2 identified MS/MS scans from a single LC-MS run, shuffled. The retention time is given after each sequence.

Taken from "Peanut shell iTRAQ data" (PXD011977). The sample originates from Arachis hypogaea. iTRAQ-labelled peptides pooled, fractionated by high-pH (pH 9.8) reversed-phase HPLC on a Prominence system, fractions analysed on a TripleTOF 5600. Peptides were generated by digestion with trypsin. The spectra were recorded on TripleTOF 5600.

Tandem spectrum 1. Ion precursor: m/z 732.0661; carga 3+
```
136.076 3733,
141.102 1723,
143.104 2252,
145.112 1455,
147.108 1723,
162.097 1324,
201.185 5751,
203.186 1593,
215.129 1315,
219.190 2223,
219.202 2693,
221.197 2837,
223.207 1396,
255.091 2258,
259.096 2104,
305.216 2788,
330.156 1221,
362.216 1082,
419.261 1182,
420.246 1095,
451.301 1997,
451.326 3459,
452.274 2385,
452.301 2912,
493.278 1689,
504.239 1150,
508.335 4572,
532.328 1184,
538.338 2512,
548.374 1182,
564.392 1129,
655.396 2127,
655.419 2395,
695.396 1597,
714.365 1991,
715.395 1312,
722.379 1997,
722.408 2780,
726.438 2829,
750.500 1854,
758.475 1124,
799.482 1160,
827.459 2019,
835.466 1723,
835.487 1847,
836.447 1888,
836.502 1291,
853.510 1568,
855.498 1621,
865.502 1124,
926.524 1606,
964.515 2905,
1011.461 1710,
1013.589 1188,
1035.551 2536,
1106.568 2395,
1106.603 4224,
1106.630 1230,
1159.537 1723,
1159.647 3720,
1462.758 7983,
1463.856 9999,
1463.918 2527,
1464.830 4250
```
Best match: (+304.21)-STTGALEAAYAQAFGK(+304.21), 0.99
Peak identities:
136.076	imm Y
305.216	tag ion
451.326	y1
508.335	y2
655.419	y3
722.408	b5
726.438	y4
835.487	b6
964.515	b7
1035.551	b8
1106.603	b9
1159.647	y8
RT (min): 37.5

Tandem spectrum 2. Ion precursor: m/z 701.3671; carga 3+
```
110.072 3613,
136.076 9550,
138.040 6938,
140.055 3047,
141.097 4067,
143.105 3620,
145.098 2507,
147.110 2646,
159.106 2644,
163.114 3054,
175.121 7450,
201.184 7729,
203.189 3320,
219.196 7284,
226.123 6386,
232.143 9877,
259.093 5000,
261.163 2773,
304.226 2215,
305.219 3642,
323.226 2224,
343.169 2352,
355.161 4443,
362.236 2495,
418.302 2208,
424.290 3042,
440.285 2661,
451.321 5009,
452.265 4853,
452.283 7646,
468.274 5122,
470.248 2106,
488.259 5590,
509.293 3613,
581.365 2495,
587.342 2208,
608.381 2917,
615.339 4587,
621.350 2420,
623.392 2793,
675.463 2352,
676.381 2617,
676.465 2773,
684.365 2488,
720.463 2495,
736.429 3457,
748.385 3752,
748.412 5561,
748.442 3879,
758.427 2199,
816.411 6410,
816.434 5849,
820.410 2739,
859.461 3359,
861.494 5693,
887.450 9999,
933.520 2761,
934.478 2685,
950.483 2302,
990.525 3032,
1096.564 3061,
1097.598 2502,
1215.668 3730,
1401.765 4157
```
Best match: (+304.21)-FYSNAPQEIFIQQGR, 0.99
Peak identities:
136.076	imm Y
175.121	y1
232.143	y2
343.169	y3-NH3
355.161	int PQE
424.290	a1
452.283	b1
470.248	y4-H2O
488.259	y4
587.342	a2
615.339	b2
684.365	b3-H2O
748.412	y6
816.411	b4
859.461	a5
861.494	y7
887.450	b5
990.525	y8
1215.668	y10
RT (min): 31.8